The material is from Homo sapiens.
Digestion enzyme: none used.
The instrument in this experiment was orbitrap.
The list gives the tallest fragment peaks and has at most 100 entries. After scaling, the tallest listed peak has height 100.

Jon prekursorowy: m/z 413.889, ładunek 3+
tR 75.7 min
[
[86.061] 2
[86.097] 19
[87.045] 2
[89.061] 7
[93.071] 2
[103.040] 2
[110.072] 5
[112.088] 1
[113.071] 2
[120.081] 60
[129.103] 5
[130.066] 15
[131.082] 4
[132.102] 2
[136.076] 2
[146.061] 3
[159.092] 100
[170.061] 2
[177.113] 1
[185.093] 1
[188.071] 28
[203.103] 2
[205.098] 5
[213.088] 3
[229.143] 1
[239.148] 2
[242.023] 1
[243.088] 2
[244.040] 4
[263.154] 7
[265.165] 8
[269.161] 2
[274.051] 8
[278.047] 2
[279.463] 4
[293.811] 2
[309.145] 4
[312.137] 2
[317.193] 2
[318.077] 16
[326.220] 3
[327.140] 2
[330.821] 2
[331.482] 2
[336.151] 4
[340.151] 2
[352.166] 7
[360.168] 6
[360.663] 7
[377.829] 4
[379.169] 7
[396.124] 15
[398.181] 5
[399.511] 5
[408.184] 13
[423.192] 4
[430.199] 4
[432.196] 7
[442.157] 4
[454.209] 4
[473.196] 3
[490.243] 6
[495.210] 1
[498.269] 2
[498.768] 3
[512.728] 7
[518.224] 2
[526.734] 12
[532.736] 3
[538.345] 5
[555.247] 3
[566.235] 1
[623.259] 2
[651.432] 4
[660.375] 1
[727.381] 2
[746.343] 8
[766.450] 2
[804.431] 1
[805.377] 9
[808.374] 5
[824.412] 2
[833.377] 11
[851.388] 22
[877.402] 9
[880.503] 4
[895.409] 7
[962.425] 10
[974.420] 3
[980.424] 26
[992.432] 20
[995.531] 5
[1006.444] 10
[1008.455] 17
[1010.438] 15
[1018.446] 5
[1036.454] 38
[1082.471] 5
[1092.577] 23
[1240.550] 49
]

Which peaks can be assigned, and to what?
86.097: immonium L/I
110.072: immonium H
112.088: immonium R-NH3
120.081: immonium F
132.102: y1
269.161: y2
326.220: y5++
498.269: y8++
538.345: y4
651.432: y5
766.450: y6
880.503: y7
995.531: y8
1092.577: y9

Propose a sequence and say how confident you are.
* FPDNDLLRHL	very strong

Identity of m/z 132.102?
What appears at m/z 132.102 is y1, namely the last residue (L), charge 1+.

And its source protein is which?
Lysine-specific demethylase 5B (KDM5B, Q9UGL1), residues 791 to 800.

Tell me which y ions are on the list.
y1, y2, y4, y5, y6, y7, y8 and y9.